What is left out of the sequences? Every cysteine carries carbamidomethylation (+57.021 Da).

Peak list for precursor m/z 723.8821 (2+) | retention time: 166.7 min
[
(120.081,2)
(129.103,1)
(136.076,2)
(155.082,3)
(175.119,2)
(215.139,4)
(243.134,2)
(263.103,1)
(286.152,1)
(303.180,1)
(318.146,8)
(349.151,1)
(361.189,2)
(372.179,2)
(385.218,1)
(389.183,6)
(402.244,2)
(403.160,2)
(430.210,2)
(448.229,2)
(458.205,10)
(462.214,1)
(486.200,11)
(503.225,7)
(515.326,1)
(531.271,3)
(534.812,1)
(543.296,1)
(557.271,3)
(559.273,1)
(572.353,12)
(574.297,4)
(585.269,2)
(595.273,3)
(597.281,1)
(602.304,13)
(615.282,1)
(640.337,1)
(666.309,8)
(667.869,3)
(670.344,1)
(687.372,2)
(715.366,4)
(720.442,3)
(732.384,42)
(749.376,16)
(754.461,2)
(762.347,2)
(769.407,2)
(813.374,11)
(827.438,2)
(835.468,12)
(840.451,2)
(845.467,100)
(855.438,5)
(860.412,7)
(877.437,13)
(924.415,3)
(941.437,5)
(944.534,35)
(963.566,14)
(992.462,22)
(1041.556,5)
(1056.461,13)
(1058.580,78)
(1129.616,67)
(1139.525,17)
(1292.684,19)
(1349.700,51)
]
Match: PGYANVLCGLVQR [0.99]
Modified residues: only the fixed ones
Precursor error: +3.3 ppm
Share of listed intensity explained: 67%
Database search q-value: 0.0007
From protein: Pyrophosphate--fructose 6-phosphate 1-phosphotransferase (BN1205_067980, B9Q857)
Protein positions: 687-699
Observed mass: 1445.750 Da
Annotated peaks: {"136.08": "Imm-Y", "155.08": "b2+", "175.12": "y1+", "286.15": "y2-NH3+", "303.18": "y2+", "318.15": "b3+", "349.15": "int. YAN", "361.19": "a4+", "385.22": "y3-NH3+", "389.18": "b4+", "402.24": "y3+", "430.21": "int. VLCG", "486.20": "b5-NH3+", "503.23": "b5+", "515.33": "y4+", "572.35": "y5+", "585.27": "b6-NH3+", "732.38": "y6+", "845.47": "y7+", "944.53": "y8+", "1041.56": "y9-NH3+", "1058.58": "y9+", "1129.62": "y10+", "1292.68": "y11+", "1349.70": "y12+"}

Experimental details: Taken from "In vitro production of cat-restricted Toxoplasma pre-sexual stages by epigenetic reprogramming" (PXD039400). The study's record names Homo sapiens and Toxoplasma gondii RH. Recorded for this sample: strain: RH AP2XII-1 mAID / AP2XI-2 mAID; material: infected human foreskin fibroblast cells; genotype: AP2XII-1 and AP2XI-2 conditional double knockdown (auxin-inducible degron); treatment: indole-3-acetic acid (AP2 depletion); time: 48 h; medium: DMEM with 10% fetal bovine serum. The digestion used trypsin. Measured on Q Exactive HF.